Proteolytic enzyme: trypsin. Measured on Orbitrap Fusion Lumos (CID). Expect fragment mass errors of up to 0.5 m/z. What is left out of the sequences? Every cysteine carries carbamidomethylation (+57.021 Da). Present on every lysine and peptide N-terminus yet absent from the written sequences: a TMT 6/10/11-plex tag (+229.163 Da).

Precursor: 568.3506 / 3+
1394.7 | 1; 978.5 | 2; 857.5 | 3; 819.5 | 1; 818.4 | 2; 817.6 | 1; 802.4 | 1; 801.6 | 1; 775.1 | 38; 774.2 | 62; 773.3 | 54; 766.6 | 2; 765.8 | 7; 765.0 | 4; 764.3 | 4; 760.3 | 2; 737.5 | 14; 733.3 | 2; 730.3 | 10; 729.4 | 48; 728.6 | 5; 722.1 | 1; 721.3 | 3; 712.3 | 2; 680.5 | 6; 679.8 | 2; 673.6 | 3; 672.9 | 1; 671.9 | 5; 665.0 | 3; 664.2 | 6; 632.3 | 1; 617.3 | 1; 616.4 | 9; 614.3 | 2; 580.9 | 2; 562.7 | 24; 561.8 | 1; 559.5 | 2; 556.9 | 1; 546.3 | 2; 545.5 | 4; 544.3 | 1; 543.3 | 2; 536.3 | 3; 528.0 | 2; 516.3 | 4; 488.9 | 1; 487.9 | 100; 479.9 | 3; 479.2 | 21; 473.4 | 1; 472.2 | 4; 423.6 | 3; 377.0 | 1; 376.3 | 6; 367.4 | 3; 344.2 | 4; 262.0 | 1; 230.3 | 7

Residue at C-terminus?
K (lysine).

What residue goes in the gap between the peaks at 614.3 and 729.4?
Gap of 115.1 observed, consistent with residue mass 115.0 for aspartate (D).

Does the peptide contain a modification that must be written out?
No, none.

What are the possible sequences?
NQAADQIKK, 0.99

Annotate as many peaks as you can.
487.9 → y4(2+)
729.4 → b5
562.7 → parent-18(3+)
479.2 → y4-18(2+) or y4-17(2+)
730.3 → b5+i
616.4 → y7(2+)
376.3 → y1
680.5 → y8(2+)
664.2 → b8(2+)
545.5 → y5(2+)
472.2 → b2
344.2 → b1
857.5 → b6
536.3 → y5-18(2+)
367.4 → y2(2+)
614.3 → b4
473.4 → b2+i

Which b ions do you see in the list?
b1, b2, b4, b5, b6 and b8.